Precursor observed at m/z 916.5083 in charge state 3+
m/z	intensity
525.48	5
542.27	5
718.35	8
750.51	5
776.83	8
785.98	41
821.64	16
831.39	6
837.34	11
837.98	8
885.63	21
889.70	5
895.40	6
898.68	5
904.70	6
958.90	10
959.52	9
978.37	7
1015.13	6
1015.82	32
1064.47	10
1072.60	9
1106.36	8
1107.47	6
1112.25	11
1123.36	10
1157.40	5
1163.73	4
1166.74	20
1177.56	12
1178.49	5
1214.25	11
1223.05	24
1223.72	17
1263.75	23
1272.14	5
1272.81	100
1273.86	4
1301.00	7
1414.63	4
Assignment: RPGTIPPNPAGAGLDGVAQFLNTSIVGK (prob. 99%)
Modified residues: none
Molecular formula: C122H199N35O37
Monoisotopic mass: 2746.4766 Da
Intensity explained: 79%
Bond coverage: 14 of 27
Precursor neutral mass: 2746.503 Da
Order not fixed by the main ion series: R1-I5, N8-D15, G16-V17
Matched peaks: 718.35 y7, 776.83 b17-H2O++, 785.98 b17++, 821.64 b18++, 831.39 y8, 885.63 b19++, 958.90 b20++, 978.37 y9, 1015.13 y21++, 1015.82 b21++, 1072.60 b22++, 1106.36 y10, 1107.47 y10 iso1, 1112.25 y23++, 1123.36 b23++, 1166.74 b24++, 1177.56 y11, 1178.49 y11 iso1, 1214.25 b25-H2O++, 1223.05 b25++, 1263.75 b26-H2O++, 1272.81 b26++, 1301.00 b27++, 1414.63 b15

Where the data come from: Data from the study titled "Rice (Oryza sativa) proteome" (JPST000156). Sampled organism(s): Oryza sativa. Sample conditions: material: undifferentiated cultured cells; extract: tryptic digest; fraction: IEF fraction 5. The peptides come from proteins digested with trypsin. Data acquired on LTQ Orbitrap. Fragments were measured at unit resolution, so match them within 0.5 m/z.